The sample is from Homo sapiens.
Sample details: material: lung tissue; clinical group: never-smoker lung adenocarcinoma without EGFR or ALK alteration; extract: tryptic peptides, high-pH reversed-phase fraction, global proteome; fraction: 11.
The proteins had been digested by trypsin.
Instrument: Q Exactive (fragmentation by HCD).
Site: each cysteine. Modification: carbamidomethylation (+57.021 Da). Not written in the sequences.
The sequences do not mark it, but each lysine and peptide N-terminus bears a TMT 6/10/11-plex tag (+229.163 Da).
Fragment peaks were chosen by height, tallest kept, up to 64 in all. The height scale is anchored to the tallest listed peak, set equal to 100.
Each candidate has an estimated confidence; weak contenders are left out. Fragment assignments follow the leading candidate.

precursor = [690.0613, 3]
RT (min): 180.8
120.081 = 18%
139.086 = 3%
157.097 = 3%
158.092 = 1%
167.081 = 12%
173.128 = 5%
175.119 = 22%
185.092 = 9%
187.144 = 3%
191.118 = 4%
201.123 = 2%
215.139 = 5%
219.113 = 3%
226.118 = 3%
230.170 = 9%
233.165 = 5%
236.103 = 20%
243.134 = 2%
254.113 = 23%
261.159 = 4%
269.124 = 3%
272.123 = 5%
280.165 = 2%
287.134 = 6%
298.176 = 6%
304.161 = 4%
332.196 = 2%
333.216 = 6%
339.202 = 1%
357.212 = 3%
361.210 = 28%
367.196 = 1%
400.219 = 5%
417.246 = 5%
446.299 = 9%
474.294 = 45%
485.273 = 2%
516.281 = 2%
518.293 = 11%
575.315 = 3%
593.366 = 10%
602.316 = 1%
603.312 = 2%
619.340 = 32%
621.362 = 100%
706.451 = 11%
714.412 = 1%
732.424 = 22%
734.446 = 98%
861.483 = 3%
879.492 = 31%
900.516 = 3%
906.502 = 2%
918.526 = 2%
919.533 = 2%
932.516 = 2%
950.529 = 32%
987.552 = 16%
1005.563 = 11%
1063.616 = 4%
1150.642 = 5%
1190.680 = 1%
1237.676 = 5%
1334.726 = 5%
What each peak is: 175.119 is y1 +R, 304.161 is y2 +E, 417.246 is y3 +L, 518.293 is y4 +T, 619.340 is y5 +T, 732.424 is y6 +L, 879.492 is y7 +F, 950.529 is y8 +A, 1063.616 is y9 +I, 1150.642 is y10 +S, 1237.676 is y11 +S, 1334.726 is y12 +P, 361.210 is b1 +M, 474.294 is b2 +I, 621.362 is b3 +F, 734.446 is b4 +I, 918.526 is b6 +PS, 1005.563 is b7 +S, 158.092 is y1-NH3, 287.134 is y2-NH3, 400.219 is y3-NH3, 602.316 is y5-NH3, 714.412 is y6-H2O, 861.483 is y7-H2O, 932.516 is y8-H2O, 900.516 is b6-H2O, 987.552 is b7-H2O, 333.216 is a1, 446.299 is a2, 593.366 is a3, 706.451 is a4, 157.097 is int. PS-CO, 167.081 is int. PS-H2O, 173.128 is int. SI-CO, 185.092 is int. PS, 187.144 is int. LT-CO, 191.118 is int. AF-CO, 201.123 is int. SI, 215.139 is int. LT, 219.113 is int. AF, 233.165 is int. IF-CO, 243.134 is int. LE, 254.113 is int. PSS-H2O, 261.159 is int. IF, 272.123 is int. PSS, 280.165 is int. IPS-H2O, 298.176 is int. IPS, 332.196 is int. IAF, 603.312 is int. PSSIAF, 120.081 is F immonium, 230.170 is intact tag, 919.533 is b6+i
Suggested sequence: MIFIPSSIAFLTTLER
Estimated confidence: 99%
Other candidates: n/a
Mods: only the fixed ones
Calculated monoisotopic mass: 2067.1641 Da
Precursor mass error: -1.0 ppm
Matched intensity: 94%
Bonds covered: 15 of 15
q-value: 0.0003